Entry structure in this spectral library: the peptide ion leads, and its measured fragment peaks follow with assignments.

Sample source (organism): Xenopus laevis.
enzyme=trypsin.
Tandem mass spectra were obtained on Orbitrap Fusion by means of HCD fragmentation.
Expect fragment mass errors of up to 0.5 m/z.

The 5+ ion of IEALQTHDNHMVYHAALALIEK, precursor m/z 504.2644
129.10|98 = y1-H2O
130.10|65
147.06|79 = y1
157.13|86
173.05|39
185.11|72
201.21|57
215.09|99 = a2
243.10|82 = b2
258.19|71
276.15|65 = y2
299.12|94
300.03|48
301.01|34
344.95|32
369.15|27
389.26|51 = y3
416.08|100
423.39|40
462.51|31
483.34|72
495.57|35
502.09|50 = y4
520.37|47
554.60|41
573.24|63 = y5
655.38|80
686.48|67 = y6
687.34|42
691.50|36
692.44|58
695.03|37
731.66|32
757.38|62 = y7
760.27|34
780.28|34
787.60|29
795.48|51
828.49|41 = y8
965.51|29 = y9
Estimated confidence: confident, 99%

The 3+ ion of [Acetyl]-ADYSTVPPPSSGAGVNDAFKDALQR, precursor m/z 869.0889
129.04|5
136.05|16 = Imm-Y
175.11|2 = y1
187.08|3
195.17|2
199.16|2
219.08|2
229.08|3 = b2
363.97|8 = a3
392.12|18 = b3
393.13|2 = b3 M+1
461.10|6 = b4-H2O
479.26|3 = b4
487.20|5 = y4
544.14|16
545.13|3
562.08|6
602.32|3 = y5
610.58|3 = y18+++
642.61|5
643.24|4 = y19+++
661.24|4 = b6-H2O
662.27|2 = b6-H2O M+1
736.40|2
774.42|2
775.41|3
813.71|2
866.94|16 = y17++
915.68|53 = y18++
948.48|5 = y8
955.14|7 = y19-H2O++
956.08|4
964.14|100 = y19++
965.10|17
1000.23|2
1013.79|4 = y20++
1177.64|3 = y10
1333.69|2 = y12
1732.89|3 = y17
1733.79|2 = y17 M+1
Estimated confidence: confident, 99%

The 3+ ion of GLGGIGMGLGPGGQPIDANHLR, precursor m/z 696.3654
129.09|34
130.10|12
143.17|30 = a2
147.14|11
171.08|15 = b2
183.11|16
228.24|12 = b3 or b6++
229.08|14
285.20|24 = b4
286.16|18
340.12|13
370.19|21 = a5
397.19|16
468.39|18 = y8++
568.26|13
610.29|32 = y5
611.26|11 = y5 M+1
637.88|24 = y12++
666.45|34 = y13++
667.28|15
723.68|14
725.35|28 = y6
738.34|14 = b9-H2O
751.39|17 = y15++
789.90|12
795.56|14
817.40|14 = y16++
836.49|10 = y17-H2O++
838.36|12 = y7
846.10|15
905.30|10
919.13|15
921.12|15
935.49|100 = y8
936.56|75 = y8 M+1
937.49|22
1274.73|11 = y12
1275.64|13
1331.78|12 = y13
1332.66|10 = y13 M+1
Estimated confidence: confident, 99%

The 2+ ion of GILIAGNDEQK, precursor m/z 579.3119
129.10|47 = y1-H2O
143.06|43 = a2
147.08|34 = y1
171.06|33 = b2
187.07|30
199.10|85
227.19|46
239.18|36
258.17|20 = y2-NH3
284.10|42 = b3
285.13|25
299.08|16
301.15|16
327.24|14
355.09|28
356.05|15
357.10|32
386.20|16 = y3-H2O
404.30|22 = y3
428.49|18
442.16|17
457.39|13
474.56|13
514.38|18
561.40|21
570.16|16 = p-H2O++
690.21|44 = y6
691.30|21 = y6 M+1
744.37|15
759.43|17
761.25|100 = y7
762.37|34 = y7 M+1
825.09|13
860.43|19
874.34|36 = y8
875.43|25 = y8 M+1
931.46|51
932.47|26
954.44|13
987.45|19 = y9
Estimated confidence: confident, 99%